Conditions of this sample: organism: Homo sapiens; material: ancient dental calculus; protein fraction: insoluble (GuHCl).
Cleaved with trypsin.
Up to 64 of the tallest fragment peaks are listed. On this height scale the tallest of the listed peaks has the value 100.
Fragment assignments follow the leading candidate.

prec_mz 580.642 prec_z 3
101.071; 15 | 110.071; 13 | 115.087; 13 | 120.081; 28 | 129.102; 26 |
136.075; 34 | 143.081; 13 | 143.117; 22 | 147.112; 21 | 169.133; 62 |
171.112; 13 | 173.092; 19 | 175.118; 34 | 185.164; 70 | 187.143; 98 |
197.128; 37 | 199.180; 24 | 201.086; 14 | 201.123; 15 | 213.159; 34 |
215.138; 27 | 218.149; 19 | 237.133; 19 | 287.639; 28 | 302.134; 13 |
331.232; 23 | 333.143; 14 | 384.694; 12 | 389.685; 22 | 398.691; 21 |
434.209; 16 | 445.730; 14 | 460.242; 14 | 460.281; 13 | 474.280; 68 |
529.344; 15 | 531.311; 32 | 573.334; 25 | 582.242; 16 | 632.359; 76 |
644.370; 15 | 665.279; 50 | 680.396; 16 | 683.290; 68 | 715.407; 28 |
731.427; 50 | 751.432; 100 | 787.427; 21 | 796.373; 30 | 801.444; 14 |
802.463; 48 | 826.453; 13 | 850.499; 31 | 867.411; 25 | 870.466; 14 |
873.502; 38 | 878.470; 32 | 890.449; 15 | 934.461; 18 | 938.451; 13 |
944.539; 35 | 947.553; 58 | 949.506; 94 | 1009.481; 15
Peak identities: {"imm. H": 110.07, "y1-H2O": 129.10, "y1": 147.11, "y2-NH3": 201.12, "y2": 218.15, "b2": 237.13, "int. TAE": 302.13, "y3": 331.23, "b7-H2O++": 333.14, "b8-H2O++": 389.69, "b8++": 398.69, "b9++": 434.21, "y5": 531.31, "b6": 582.24, "y6": 632.36, "b7-H2O": 665.28, "b7": 683.29, "y7": 731.43, "b8": 796.37, "y8": 802.46, "b9": 867.41, "y9": 873.50, "b10": 938.45, "y10": 944.54, "b11": 1009.48}
Assignment: VHGAGC(cam)TLAAAVTAELAK
How sure: 99%
PTMs: carbamidomethylation on C6; Chemical formula: C74H126N22O24S; Calculated monoisotopic mass: 1738.9036 Da; Bond coverage: 12 of 17; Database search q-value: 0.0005; Observed mass: 1738.904 Da; Residues the ladder does not order: V1-H2, G3-C6, A14-E15